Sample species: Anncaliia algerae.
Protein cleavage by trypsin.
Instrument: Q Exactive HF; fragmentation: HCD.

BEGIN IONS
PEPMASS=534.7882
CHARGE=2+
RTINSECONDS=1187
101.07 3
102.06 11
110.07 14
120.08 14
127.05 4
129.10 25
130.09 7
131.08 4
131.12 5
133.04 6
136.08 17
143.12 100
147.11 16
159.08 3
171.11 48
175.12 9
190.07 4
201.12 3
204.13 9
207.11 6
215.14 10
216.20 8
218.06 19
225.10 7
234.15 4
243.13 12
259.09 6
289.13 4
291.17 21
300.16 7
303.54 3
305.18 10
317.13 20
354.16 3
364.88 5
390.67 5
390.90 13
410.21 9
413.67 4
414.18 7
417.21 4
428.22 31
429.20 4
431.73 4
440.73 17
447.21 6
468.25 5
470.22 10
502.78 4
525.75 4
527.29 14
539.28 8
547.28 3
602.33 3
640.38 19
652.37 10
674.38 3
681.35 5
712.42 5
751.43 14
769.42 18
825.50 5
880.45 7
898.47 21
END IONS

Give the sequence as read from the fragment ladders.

Precursor: m/z 534.7882; charge: 2+; neutral mass: 1067.562 Da.

Series: y; read from: C-terminus; start: water plus a proton (19.018):
y1 147.11: +128.09 = K
y2 204.13: +57.02 = G
y3 291.17: +87.04 = S
y4 428.22: +137.05 = H
y5 527.29: +99.07 = V
y6 640.38: +113.09 = L/I
y7 769.42: +129.04 = E
y8 898.47: +129.05 = E
Last y ion to whole peptide (MH+): 170.10 = maybe A + V, or G + L/I; order not shown

b series from the N-terminal end, starting value H+ (1.007):
b2 171.11: +170.10 = maybe A + V, or G + L/I; order not shown
b3 300.16: +129.05 = E
b4 429.20: +129.04 = E

Sequence with mass gaps: (170.10 Da)EELVHSGK. Any L could be I.

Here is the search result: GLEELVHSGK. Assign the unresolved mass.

Gap 170.10 -> GL (170.106)
Whole peptide: calculated 1067.561 Da, measured 1067.562.

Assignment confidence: 99%
What each peak is:
102.06,immonium E
110.07,immonium H
129.10,y1-H2O
130.09,y1-NH3
143.12,a2
147.11,y1
171.11,b2
204.13,y2
215.14,internal-LE-CO
225.10,internal-HS
243.13,internal-LE
259.09,internal-EE
291.17,y3
300.16,b3
410.21,y4-H2O
428.22,y4
429.20,b4
440.73,y8-H2O²⁺
527.29,y5
640.38,y6
769.42,y7
880.45,y8-H2O
898.47,y8